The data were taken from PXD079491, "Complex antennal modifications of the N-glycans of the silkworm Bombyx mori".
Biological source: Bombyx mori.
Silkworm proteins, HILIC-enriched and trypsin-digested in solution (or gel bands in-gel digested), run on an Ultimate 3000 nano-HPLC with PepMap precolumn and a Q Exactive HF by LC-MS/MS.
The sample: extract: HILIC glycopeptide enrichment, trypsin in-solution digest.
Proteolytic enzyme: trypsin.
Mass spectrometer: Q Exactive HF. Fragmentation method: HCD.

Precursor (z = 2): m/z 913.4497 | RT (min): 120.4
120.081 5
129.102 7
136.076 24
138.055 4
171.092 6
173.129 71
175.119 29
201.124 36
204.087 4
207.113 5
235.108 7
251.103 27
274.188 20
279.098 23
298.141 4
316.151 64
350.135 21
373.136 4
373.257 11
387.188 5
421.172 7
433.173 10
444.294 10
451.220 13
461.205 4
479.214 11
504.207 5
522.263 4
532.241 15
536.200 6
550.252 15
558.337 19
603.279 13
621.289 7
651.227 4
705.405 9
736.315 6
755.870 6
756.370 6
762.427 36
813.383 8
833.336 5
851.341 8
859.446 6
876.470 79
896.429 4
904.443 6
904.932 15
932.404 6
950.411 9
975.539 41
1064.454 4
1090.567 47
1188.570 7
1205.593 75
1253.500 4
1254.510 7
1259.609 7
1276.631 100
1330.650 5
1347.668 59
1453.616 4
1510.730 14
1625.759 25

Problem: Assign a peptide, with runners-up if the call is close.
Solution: TVDYAADDVNGFNAVVR 99%

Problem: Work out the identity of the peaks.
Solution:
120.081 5 F immonium
129.102 7 ?
136.076 24 Y immonium
138.055 4 ?
171.092 6 ?
173.129 71 a2
175.119 29 y1
201.124 36 b2
204.087 4 ?
207.113 5 internal-YA-CO
235.108 7 internal-YA
251.103 27 internal-DY-CO
274.188 20 y2
279.098 23 internal-DY
298.141 4 b3-H2O
316.151 64 b3
350.135 21 internal-DYA
373.136 4 internal-AADD
373.257 11 y3
387.188 5 ?
421.172 7 internal-DYAA
433.173 10 ?
444.294 10 y4
451.220 13 a4
461.205 4 b4-H2O
479.214 11 b4
504.207 5 ?
522.263 4 ?
532.241 15 b5-H2O
536.200 6 ?
550.252 15 b5
558.337 19 y5
603.279 13 b6-H2O
621.289 7 b6
651.227 4 ?
705.405 9 y6
736.315 6 b7
755.870 6 y14²⁺
756.370 6 y14²⁺ isotope
762.427 36 y7
813.383 8 y15²⁺
833.336 5 b8-H2O
851.341 8 b8
859.446 6 y8-NH3
876.470 79 y8
896.429 4 ?
904.443 6 p-H2O²⁺
904.932 15 p-NH3²⁺
932.404 6 b9-H2O
950.411 9 b9
975.539 41 y9
1064.454 4 b10
1090.567 47 y10
1188.570 7 y11-NH3
1205.593 75 y11
1253.500 4 ?
1254.510 7 ?
1259.609 7 y12-NH3
1276.631 100 y12
1330.650 5 y13-NH3
1347.668 59 y13
1453.616 4 b14
1510.730 14 y14
1625.759 25 y15

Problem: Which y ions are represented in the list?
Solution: y1, y2, y3, y4, y5, y6, y7, y8, y9, y10, y11, y12, y13, y14 and y15.